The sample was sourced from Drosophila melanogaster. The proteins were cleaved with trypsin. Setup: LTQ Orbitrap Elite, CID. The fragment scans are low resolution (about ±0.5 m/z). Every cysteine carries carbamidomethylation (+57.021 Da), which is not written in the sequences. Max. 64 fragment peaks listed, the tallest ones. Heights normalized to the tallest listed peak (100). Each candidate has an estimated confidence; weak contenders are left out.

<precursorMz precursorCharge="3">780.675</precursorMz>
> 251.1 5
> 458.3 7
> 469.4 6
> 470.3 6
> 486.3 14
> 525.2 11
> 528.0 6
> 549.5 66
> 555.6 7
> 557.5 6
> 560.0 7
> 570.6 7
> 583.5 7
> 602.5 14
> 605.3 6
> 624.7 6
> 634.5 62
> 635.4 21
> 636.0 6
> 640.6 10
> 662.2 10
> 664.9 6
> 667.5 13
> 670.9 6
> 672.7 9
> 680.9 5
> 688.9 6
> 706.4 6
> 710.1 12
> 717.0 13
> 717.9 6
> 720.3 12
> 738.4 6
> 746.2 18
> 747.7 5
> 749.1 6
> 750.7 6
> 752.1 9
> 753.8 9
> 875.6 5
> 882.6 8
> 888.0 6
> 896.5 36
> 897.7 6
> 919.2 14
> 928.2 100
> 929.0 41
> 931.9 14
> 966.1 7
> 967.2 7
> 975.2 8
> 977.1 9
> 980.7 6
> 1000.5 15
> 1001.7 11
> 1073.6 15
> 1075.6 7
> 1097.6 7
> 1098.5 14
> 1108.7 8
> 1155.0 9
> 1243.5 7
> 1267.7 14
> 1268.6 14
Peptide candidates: {"GNKGEP(ox)GQTGMP(ox)GPPGEDGSPGER": "unlikely, 30%", "GNKGEPGQTGM(ox)P(ox)GPPGEDGSPGER": "unlikely, 5%", "something unlisted": "likely, 65%"}
Measured neutral mass: 2339.003 Da
Peaks accounted for (top candidate):
  928.2 y19²⁺
  549.5 y11²⁺
  634.5 y13²⁺
  1073.6 b11
  1000.5 y10
  1268.6 y13 M+1
  1267.7 y13
  486.3 b5
  919.2 y19-H2O²⁺
  602.5 y6
  1001.7 y10 M+1
  662.2 b14-H2O²⁺
  458.3 y4
  1097.6 y11
  1243.5 b13
  670.9 b14²⁺
  469.4 b5-NH3